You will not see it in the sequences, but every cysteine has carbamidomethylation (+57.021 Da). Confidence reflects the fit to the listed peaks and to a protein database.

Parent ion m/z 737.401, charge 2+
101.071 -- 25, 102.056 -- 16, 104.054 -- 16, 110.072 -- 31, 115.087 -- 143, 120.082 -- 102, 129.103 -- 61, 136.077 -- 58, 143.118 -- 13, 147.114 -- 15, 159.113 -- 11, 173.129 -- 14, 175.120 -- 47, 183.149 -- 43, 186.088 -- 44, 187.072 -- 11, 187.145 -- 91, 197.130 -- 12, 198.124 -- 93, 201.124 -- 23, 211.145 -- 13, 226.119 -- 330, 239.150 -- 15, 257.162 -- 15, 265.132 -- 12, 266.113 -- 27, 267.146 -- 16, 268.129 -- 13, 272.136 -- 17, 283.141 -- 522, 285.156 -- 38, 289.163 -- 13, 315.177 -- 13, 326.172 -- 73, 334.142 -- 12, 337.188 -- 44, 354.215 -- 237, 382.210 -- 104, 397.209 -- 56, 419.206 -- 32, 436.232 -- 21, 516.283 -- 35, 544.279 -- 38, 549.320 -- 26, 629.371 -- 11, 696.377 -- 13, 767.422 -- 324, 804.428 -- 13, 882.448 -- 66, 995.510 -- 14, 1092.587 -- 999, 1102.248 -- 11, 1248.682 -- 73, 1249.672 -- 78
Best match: PQGVPIDAFLFGGR - 0.99
Modifications: none
Calculated mass: 1472.7776 Da
Explained intensity: 81%
Bond coverage: 9 of 13
From protein: Phosphoenolpyruvate carboxykinase [GTP] (pckG, A0A0B7H049)
Peptide ends: one end was not made by the enzyme
Residues the ladder does not order: P1-Q2, P5-I6, A8-F9
Marked peaks: {"y(1)": 175.120, "y(3)": 289.163, "y(4)": 436.232, "y(5)": 549.320, "y(7)": 767.422, "y(8)": 882.448, "y(10)": 1092.587, "y(12)": 1248.682, "b(2)": 226.119, "b(3)": 283.141, "b(4)": 382.210, "y(3)-NH3": 272.136, "y(4)-NH3": 419.206, "b(3)-H2O": 265.132, "b(3)-NH3": 266.113, "a(2)": 198.124, "a(4)": 354.215, "PI-CO internal": 183.149, "QG internal": 186.088, "DA internal": 187.072, "VP internal": 197.130, "PI internal": 211.145, "QGV internal": 285.156, "PID internal": 326.172, "DAF internal": 334.142, "PIDA internal": 397.209, "PIDAF internal": 544.279, "Imm-Q": 101.071, "Imm-F": 120.082}

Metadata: Sample details: material: cell pellet. The digest was prepared with trypsin. Mass spectrometer used: Q Exactive.